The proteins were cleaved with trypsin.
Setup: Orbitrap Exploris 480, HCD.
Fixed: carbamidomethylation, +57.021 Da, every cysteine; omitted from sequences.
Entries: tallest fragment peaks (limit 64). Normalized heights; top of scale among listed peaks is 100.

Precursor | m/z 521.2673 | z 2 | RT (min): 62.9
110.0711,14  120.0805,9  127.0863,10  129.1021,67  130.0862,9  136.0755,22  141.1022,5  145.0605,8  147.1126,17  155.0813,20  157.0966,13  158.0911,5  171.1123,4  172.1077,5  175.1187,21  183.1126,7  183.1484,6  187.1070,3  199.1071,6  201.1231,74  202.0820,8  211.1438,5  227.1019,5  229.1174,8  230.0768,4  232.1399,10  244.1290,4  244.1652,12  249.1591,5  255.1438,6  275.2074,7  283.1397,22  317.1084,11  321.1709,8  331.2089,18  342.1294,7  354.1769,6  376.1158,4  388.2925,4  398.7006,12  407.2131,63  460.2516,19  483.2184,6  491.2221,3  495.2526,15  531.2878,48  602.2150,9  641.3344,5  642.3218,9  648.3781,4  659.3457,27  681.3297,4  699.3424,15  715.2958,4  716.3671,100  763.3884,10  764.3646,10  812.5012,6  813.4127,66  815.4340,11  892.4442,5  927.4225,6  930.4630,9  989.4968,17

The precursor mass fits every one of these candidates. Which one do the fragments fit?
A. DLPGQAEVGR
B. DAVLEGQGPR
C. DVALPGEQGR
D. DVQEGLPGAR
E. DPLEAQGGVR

DLPGQAEVGR, listed as A.

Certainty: 0.99
Peak assignments:
y7 716.37
a2 201.12
y8 813.41
y8^2 407.21
y5 531.29
y6 659.35
internal-PGQ 283.14
y1 175.12
internal-PG 155.08
y4 460.25
y3 331.21
y7-NH3 699.34
y8-NH3^2 398.70
internal-PG-CO 127.09
y2 232.14
y6-NH3 642.32
y6-H2O^2 321.17
b2 229.12
internal-PGQA 354.18
internal-PGQAE 483.22
internal-LP-CO 183.15
y6-H2O 641.33
internal-LP 211.14
y1-NH3 158.09
Apparently also in the isolation window: VGVSGGDPEDMEIKK, charge 3, m/z 520.92; its peaks: y1 147.11, b2 157.10, y2 275.21, y3 388.29, y5 648.38, y7 892.44, y8 989.50